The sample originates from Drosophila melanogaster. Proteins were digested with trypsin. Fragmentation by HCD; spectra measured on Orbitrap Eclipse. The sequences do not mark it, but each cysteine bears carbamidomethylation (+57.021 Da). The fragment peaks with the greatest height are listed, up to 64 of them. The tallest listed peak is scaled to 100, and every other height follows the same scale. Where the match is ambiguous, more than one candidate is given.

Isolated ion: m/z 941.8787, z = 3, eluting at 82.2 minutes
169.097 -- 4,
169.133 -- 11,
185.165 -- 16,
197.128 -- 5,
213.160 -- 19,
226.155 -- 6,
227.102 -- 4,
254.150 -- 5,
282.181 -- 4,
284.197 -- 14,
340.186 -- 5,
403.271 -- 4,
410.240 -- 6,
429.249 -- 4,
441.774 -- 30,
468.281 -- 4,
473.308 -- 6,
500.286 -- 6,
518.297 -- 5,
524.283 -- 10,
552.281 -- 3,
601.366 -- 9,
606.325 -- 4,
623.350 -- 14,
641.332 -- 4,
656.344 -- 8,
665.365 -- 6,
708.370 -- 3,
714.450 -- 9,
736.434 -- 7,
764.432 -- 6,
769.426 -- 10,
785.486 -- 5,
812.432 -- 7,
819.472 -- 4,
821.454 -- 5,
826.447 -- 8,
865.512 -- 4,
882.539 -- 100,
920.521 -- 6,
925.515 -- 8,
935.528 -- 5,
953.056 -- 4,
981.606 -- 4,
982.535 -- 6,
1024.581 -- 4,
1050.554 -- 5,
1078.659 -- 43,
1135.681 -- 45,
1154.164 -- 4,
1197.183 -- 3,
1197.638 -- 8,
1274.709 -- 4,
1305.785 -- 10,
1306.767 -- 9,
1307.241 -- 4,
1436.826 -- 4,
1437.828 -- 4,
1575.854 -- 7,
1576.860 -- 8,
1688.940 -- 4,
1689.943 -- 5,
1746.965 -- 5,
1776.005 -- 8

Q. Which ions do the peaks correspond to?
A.
  473.308 y4
  601.366 y5
  714.450 y6
  785.486 y7
  882.539 y8
  441.774 y8++
  981.606 y9
  1078.659 y10
  1135.681 y11
  1305.785 y13
  1436.826 y14
  1776.005 y17
  1197.183 y23++
  213.160 b2
  284.197 b3
  518.297 b5
  665.365 b6
  764.432 b7
  821.454 b8
  920.521 b9
  1274.709 b12
  1575.854 b15
  1688.940 b16
  865.512 y8-NH3
  500.286 b5-H2O
  185.165 a2
  736.434 a7
  169.097 internal PA
  169.133 internal PV-CO
  197.128 internal PV
  226.155 internal KP
  227.102 internal PE
  254.150 internal GPV
  282.181 internal PAI
  340.186 internal PEI
  410.240 internal PAIQ
  468.281 internal KPEI
  524.283 internal PAIQN
  623.350 internal PAIQNV
  641.332 internal PEIMGI
  1437.828 y14 isotope
  1576.860 b15 isotope
  1689.943 b16 isotope

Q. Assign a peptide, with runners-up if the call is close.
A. LVAFSFVGVKPEIMGIGPVPAIQNVLK (firm)

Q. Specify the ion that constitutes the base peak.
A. That peak, m/z 882.539, is y8: the last 8 residues (PAIQNVLK), charge 1+.

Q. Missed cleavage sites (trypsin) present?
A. There are none.

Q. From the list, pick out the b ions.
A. b2, b3, b5, b6, b7, b8, b9, b12, b15 and b16.